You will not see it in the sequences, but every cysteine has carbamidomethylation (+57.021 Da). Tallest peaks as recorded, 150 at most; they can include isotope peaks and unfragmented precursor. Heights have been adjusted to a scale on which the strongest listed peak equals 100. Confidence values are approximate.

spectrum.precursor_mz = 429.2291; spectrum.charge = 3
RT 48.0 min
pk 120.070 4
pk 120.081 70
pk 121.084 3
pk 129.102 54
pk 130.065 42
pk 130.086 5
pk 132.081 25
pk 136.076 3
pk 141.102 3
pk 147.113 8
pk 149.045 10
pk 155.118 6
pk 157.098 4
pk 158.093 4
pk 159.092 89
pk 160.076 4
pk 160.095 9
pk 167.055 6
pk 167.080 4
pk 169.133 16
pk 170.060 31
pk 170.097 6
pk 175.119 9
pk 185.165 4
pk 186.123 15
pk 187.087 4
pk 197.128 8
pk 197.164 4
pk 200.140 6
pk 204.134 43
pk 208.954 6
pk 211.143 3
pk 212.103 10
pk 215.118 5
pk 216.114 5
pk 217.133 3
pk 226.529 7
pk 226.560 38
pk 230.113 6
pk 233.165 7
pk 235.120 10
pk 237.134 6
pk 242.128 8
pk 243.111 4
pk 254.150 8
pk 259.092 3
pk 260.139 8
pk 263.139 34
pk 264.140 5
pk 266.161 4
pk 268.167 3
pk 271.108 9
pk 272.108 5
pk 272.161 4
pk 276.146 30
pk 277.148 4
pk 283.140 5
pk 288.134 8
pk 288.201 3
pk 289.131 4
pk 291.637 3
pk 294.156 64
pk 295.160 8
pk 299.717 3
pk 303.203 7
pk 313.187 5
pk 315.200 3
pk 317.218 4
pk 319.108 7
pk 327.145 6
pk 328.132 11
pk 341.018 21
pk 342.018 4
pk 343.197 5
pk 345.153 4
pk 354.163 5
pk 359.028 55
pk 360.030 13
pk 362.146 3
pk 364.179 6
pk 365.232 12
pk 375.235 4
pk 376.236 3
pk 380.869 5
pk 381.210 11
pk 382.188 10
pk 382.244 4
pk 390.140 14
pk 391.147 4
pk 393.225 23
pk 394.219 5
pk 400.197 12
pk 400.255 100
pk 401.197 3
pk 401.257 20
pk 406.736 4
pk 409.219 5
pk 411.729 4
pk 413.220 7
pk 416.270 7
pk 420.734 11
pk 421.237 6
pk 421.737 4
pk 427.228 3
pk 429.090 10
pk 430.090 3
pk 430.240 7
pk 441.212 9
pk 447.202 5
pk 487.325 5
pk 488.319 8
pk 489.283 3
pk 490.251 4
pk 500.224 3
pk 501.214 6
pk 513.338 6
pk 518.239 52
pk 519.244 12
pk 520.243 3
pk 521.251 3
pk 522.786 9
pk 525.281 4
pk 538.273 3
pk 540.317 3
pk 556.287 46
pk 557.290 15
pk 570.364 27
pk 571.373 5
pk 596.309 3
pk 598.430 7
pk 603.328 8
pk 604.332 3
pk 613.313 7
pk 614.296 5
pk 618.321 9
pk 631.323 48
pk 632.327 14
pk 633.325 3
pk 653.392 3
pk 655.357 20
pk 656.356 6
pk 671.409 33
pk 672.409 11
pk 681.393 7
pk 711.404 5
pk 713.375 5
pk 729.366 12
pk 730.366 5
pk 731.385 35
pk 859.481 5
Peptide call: KCTGALVGVHPF
Confidence in the match: firm
Other candidates: none found
Modified residues: only the fixed ones
Molecular formula: C58H92N16O15S
Calculated monoisotopic mass: 1284.6649 Da
Precursor error: +0.5 ppm
Backbone bonds with an ion: 7 of 11
From protein: L-glutamate gamma-semialdehyde dehydrogenase (Ferpe_1995, H9UEV0)
Organism: Fervidobacterium pennivorans
Neutral mass: 1284.665 Da
Marked peaks:
imm(F) 120.081
imm(F) isotope 121.084
internal-TGA-H2O 212.103
internal-TGA 230.113
y2+ 263.139
y2+ isotope 264.140
b2-NH3+ 272.108
b2+ 289.131
internal-GVH 294.156
internal-GVH isotope 295.160
internal-CTG 319.108
internal-TGAL 343.197
y3-H2O+ 382.188
internal-VGVH 393.225
y3+ 400.197
y3+ isotope 401.197
b4+ 447.202
b5-H2O+ 500.224
b5-NH3+ 501.214
b5+ 518.239
b5+ isotope 519.244
b5+ 2nd isotope 520.243
y5+ 556.287
y5+ isotope 557.290
a6+ 603.328
a6+ isotope 604.332
b6-H2O+ 613.313
b6-NH3+ 614.296
b6+ 631.323
b6+ isotope 632.327
b6+ 2nd isotope 633.325
y6+ 655.357
y6+ isotope 656.356

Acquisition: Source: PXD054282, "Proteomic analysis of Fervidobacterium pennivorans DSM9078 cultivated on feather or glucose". Material from Fervidobacterium pennivorans DSM 9078 was analysed. Experimental condition: strain: DSM 9078; genome: CP003260. Digestion of the proteins employed trypsin. Analysis was carried out on Orbitrap Exploris 480.